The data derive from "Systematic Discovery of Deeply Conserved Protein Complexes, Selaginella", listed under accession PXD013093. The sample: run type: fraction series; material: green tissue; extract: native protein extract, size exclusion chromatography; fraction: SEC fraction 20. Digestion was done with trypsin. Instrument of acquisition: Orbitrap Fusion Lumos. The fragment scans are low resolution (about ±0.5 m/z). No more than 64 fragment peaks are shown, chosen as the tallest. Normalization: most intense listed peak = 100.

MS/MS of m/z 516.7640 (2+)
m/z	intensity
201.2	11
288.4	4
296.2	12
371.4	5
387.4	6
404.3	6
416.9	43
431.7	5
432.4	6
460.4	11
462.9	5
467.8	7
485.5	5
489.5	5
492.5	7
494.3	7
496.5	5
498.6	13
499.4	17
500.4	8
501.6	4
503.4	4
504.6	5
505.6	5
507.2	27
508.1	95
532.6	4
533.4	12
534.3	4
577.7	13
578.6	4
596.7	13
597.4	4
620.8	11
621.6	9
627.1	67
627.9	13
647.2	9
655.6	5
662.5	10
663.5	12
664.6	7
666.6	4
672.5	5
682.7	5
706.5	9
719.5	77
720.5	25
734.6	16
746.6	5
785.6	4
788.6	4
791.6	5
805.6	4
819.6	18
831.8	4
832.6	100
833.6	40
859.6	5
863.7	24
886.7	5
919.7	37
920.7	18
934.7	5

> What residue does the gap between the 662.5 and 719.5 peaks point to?
A residue mass of 57.0, that of glycine (G), matches the observed gap of 57.0.

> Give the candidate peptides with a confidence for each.
ISLGEEGAEK
Chance of being right: 0.99

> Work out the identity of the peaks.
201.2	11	b2
288.4	4	unassigned
296.2	12	unassigned
371.4	5	b4
387.4	6	y4-NH3
404.3	6	y4
416.9	43	y8(2+)
431.7	5	unassigned
432.4	6	unassigned
460.4	11	y9(2+)
462.9	5	unassigned
467.8	7	unassigned
485.5	5	unassigned
489.5	5	unassigned
492.5	7	unassigned
494.3	7	unassigned
496.5	5	unassigned
498.6	13	unassigned
499.4	17	unassigned
500.4	8	unassigned
501.6	4	unassigned
503.4	4	unassigned
504.6	5	unassigned
505.6	5	unassigned
507.2	27	unassigned
508.1	95	prec-H2O(2+)
532.6	4	unassigned
533.4	12	y5
534.3	4	y5+i
577.7	13	unassigned
578.6	4	unassigned
596.7	13	unassigned
597.4	4	unassigned
620.8	11	unassigned
621.6	9	unassigned
627.1	67	unassigned
627.9	13	unassigned
647.2	9	unassigned
655.6	5	unassigned
662.5	10	y6
663.5	12	unassigned
664.6	7	unassigned
666.6	4	unassigned
672.5	5	unassigned
682.7	5	unassigned
706.5	9	unassigned
719.5	77	y7
720.5	25	y7+i
734.6	16	unassigned
746.6	5	unassigned
785.6	4	unassigned
788.6	4	unassigned
791.6	5	unassigned
805.6	4	unassigned
819.6	18	unassigned
831.8	4	unassigned
832.6	100	y8
833.6	40	y8+i
859.6	5	unassigned
863.7	24	unassigned
886.7	5	b9
919.7	37	y9
920.7	18	y9+i
934.7	5	unassigned

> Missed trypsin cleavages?
No missed sites.

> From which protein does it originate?
Acyl carrier protein (SELMODRAFT_414590, D8RT99), residues 103 to 112 (other genes whose proteins hold it: 3).